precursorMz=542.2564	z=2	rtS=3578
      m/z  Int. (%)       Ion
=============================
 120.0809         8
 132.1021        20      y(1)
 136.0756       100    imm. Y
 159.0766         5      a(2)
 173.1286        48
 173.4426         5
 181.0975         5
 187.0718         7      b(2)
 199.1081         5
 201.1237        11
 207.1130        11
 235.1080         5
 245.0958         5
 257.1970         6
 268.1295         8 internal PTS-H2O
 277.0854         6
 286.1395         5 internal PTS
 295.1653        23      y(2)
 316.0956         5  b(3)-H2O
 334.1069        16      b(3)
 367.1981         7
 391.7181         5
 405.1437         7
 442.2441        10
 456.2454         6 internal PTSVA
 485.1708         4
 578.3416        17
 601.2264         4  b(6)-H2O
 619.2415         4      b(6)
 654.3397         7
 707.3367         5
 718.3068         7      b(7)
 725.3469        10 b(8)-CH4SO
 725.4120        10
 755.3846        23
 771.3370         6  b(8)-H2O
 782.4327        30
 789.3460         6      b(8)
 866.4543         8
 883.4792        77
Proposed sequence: GEM[Oxidation]PTSVAYI
How sure: very high
Modifications: oxidation on M3; Chemical formula: C47H74N10O17S; Monoisotopic mass: 1082.4954 Da; Mass error: +2.6 ppm; Cleavages seen: 6 of 9; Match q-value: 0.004; Stretches of unproven order: G1-E2, P4-S6
Probable second peptide in the scan: SITGFFQRK (2+), giving b(2) (201.1237) | y(4) (578.3416) | y(5) (725.4120) | y(6) (782.4327) | y(7) (883.4792)

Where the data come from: The sample material stems from Homo sapiens. These are peptides measured without any protease digest. Data were collected on Orbitrap Fusion.